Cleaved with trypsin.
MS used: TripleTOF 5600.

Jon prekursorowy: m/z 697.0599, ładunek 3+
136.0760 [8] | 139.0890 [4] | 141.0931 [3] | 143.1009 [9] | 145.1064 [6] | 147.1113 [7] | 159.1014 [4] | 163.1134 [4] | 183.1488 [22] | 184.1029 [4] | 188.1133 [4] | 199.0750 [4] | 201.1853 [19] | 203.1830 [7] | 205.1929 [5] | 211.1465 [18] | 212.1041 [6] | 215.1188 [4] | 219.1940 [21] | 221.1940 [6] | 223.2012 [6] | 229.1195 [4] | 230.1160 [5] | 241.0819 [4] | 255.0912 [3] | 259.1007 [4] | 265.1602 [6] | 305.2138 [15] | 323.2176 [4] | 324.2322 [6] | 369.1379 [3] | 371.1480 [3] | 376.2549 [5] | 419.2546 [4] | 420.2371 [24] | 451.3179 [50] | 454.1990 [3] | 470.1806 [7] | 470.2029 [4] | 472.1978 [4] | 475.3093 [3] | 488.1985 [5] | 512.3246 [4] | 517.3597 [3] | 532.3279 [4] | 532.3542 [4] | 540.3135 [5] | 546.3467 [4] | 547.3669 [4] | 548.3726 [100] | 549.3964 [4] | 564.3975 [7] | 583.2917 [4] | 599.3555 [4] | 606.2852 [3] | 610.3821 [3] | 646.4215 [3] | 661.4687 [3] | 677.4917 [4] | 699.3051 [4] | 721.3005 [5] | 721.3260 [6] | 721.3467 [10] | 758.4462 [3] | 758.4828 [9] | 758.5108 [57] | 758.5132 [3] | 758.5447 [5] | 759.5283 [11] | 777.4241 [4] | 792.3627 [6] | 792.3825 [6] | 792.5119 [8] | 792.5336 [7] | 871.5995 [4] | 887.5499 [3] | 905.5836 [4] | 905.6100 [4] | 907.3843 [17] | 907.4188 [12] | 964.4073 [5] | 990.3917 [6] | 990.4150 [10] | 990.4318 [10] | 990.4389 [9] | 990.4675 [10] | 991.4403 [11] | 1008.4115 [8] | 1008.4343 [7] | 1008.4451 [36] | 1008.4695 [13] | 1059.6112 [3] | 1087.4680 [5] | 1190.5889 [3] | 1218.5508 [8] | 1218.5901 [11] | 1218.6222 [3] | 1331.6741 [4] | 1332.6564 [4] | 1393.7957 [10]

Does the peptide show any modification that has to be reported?
Yes, this peptide carries an iTRAQ 8-plex tag on the N-terminus, deamidation on N1 and an iTRAQ 8-plex tag on K14.

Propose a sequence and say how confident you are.
[+304.2054]-N[+0.9840]GEDADTPLLPLPK[+304.2054]
ID confidence: very high, 98%

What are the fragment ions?
305.2138	tag ion
420.2371	b1
451.3179	y1
548.3726	y2
721.3260	b4
758.5108	y4
792.3627	b5
871.5995	y5
907.3843	b6
990.4318	b7-18
991.4403	b7-18 M+1
1008.4451	b7
1087.4680	b8-18
1190.5889	a9
1218.5901	b9
1331.6741	b10

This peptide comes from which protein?
Beta-glucosidase (Ahy_A10g047128, A0A445B1N9), residues 399 to 412; the same sequence is also encoded elsewhere (other genes: 1).

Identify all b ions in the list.
b1, b4, b5, b6, b7, b9 and b10.